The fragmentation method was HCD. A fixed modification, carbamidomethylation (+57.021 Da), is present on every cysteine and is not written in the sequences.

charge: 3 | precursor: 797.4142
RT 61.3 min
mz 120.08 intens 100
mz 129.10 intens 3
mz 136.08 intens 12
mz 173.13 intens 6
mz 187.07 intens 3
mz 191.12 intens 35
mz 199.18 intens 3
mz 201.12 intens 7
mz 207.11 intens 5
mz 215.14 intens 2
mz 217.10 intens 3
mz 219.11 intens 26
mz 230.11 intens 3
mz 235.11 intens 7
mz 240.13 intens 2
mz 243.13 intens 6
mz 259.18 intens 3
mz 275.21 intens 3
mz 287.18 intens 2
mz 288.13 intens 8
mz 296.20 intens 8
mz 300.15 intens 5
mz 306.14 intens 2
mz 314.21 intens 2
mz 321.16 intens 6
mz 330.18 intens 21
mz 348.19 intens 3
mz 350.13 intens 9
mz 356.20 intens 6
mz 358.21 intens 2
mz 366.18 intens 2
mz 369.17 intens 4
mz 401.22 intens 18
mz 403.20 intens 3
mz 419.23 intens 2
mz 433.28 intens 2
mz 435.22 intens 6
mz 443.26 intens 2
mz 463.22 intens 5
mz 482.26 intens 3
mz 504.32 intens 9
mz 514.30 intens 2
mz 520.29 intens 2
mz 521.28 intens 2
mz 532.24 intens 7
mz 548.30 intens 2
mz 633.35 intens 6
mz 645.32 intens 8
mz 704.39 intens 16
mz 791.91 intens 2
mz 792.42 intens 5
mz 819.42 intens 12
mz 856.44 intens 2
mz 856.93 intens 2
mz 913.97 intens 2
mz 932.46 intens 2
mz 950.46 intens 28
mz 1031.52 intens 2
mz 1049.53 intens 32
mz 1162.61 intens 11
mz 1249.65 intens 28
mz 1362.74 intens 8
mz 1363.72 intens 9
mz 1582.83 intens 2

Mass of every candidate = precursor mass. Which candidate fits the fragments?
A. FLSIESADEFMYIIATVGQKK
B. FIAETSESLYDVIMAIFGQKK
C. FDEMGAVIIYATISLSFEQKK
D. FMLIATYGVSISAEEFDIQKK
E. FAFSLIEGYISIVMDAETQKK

FAFSLIEGYISIVMDAETQKK, option E. How many b and y ions does each candidate match? 2 for A, 1 for B, 1 for C, 1 for D and 15 for E.

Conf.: 99%
Labelled peaks:
- y2, 275.21
- y4, 504.32
- y5, 633.35
- y6, 704.39
- y7, 819.42
- y8, 950.46
- y9, 1049.53
- y10, 1162.61
- y11, 1249.65
- y12, 1362.74
- y14, 1582.83
- y14^2, 791.91
- y15^2, 856.44
- b2, 219.11
- b3, 366.18
- y1-H2O, 129.10
- y8-H2O, 932.46
- y9-H2O, 1031.52
- a2, 191.12
- int SL-CO, 173.13
- int EG, 187.07
- int SL, 201.12
- int FS-CO, 207.11
- int IE-CO, 215.14
- int FS-H2O, 217.10
- int TQ, 230.11
- int FS, 235.11
- int IE, 243.13
- int AFS-H2O, 288.13
- int SLI-H2O, 296.20
- int IEG, 300.15
- int AFS, 306.14
- int SLI, 314.21
- int FSL-H2O, 330.18
- int FSL, 348.19
- int EGY, 350.13
- int TQK, 358.21
- int AFSL, 419.23
- int IEGY, 463.22
- imm(F), 120.08
- imm(Y), 136.08